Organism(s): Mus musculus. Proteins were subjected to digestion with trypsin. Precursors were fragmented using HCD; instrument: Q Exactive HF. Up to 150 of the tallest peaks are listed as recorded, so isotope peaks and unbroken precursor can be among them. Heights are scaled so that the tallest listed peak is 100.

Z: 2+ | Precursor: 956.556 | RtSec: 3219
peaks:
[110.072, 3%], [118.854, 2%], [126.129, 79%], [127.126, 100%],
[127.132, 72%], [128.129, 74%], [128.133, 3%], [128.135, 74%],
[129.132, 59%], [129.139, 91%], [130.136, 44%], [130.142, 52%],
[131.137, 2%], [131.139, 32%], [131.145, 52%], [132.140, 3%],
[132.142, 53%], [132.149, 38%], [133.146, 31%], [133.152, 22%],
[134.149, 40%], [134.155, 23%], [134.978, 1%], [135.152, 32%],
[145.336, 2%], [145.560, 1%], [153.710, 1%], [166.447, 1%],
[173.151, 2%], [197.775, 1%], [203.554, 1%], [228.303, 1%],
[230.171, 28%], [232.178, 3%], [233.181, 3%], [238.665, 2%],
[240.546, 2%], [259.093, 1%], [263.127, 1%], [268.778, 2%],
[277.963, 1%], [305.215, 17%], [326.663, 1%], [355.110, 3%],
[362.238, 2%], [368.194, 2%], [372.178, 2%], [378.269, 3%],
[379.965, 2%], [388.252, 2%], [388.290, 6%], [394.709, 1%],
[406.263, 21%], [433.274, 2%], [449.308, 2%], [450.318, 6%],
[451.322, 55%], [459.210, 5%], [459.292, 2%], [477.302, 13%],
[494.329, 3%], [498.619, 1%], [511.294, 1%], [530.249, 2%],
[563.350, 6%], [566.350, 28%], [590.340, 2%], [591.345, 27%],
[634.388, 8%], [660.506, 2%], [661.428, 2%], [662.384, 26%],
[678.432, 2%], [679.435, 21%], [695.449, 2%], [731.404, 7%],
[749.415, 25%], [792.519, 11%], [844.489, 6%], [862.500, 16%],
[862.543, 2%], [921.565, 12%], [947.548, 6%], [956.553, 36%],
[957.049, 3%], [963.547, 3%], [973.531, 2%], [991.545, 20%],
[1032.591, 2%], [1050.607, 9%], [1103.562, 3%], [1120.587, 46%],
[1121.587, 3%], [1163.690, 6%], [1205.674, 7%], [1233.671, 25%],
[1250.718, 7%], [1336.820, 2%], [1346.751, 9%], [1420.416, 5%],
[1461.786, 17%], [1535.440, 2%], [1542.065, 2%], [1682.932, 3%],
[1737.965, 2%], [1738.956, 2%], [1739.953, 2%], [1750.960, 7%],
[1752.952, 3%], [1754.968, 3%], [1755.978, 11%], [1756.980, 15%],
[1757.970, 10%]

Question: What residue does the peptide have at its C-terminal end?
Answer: K (lysine).

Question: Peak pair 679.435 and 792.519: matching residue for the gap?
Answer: Spacing 113.084 -> leucine or isoleucine (L/I), residue mass 113.084.

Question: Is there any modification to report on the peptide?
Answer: Yes, the peptide has a TMTpro tag on the N-terminus and a TMTpro tag on K12.

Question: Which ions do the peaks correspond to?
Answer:
126.129 → reporter ion
127.126 → reporter ion
127.132 → reporter ion
128.129 → reporter ion
128.133 → reporter ion
128.135 → reporter ion
129.132 → reporter ion
129.139 → reporter ion
130.136 → reporter ion
130.142 → reporter ion
131.137 → reporter ion
131.139 → reporter ion
131.145 → reporter ion
132.140 → reporter ion
132.142 → reporter ion
132.149 → reporter ion
133.146 → reporter ion
133.152 → reporter ion
134.149 → reporter ion
134.155 → reporter ion
135.152 → reporter ion
259.093 → internal-EE
305.215 → intact tag
372.178 → internal-LEE
378.269 → a1
406.263 → b1
449.308 → a2
451.322 → y1
459.210 → internal-SLEE
459.292 → b2-H2O
477.302 → b2
563.350 → a3
566.350 → y2
591.345 → b3
634.388 → a4
661.428 → y3-H2O
662.384 → b4
679.435 → y3
731.404 → b5-H2O
749.415 → b5
792.519 → y4
844.489 → b6-H2O
862.500 → b6
921.565 → y5
947.548 → p-H2O²⁺
956.553 → p²⁺
957.049 → p²⁺ iso1
963.547 → a7
973.531 → b7-H2O
991.545 → b7
1032.591 → y6-H2O
1050.607 → y6
1103.562 → b8-NH3
1120.587 → b8
1121.587 → b8 iso1
1163.690 → y7
1205.674 → a9
1233.671 → b9
1250.718 → y8
1346.751 → b10
1461.786 → b11

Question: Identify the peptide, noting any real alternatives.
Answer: (tmtpro)-TANASLEEIIDK(tmtpro) (firm, 99%)

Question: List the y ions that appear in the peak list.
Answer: y1, y2, y3, y4, y5, y6, y7 and y8.

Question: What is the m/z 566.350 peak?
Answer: The peak at m/z 566.350 is assigned to y2, which represents the last 2 residues (DK), charge 1+.

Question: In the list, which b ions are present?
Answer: b1, b2, b3, b4, b5, b6, b7, b8, b9, b10 and b11.